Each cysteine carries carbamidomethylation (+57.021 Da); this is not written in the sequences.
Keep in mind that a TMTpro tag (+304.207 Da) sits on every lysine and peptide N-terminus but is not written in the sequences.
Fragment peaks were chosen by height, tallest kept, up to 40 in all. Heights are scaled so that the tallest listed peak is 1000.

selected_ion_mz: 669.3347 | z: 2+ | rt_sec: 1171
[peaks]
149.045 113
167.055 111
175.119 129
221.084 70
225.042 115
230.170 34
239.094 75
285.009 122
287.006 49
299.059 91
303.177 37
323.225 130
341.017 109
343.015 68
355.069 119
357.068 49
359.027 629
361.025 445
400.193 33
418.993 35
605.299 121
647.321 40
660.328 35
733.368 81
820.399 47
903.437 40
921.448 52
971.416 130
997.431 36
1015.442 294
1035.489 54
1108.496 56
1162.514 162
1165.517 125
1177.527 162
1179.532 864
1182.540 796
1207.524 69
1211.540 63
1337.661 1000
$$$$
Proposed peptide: Q[-17.0265]TSESTNQR, 35%
Precursor neutral mass: 1336.655 Da
Peak identities: 175.119 -> y1, 303.177 -> y2, 400.193 -> y3-NH3, 605.299 -> y5, 660.328 -> p-H2O²⁺, 733.368 -> b4, 820.399 -> b5, 903.437 -> b6-H2O, 921.448 -> b6, 1035.489 -> b7, 1337.661 -> p

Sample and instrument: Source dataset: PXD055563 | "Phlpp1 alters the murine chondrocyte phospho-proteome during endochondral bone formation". The sample comes from Mus musculus. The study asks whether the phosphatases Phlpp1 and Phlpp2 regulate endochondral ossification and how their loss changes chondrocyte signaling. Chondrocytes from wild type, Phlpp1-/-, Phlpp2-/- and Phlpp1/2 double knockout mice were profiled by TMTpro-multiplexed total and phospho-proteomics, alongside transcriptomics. The sample: material: chondrocytes; extract: total protein (unenriched); fraction: 01. Proteolytic enzyme: trypsin. Data were collected on Orbitrap Fusion Lumos.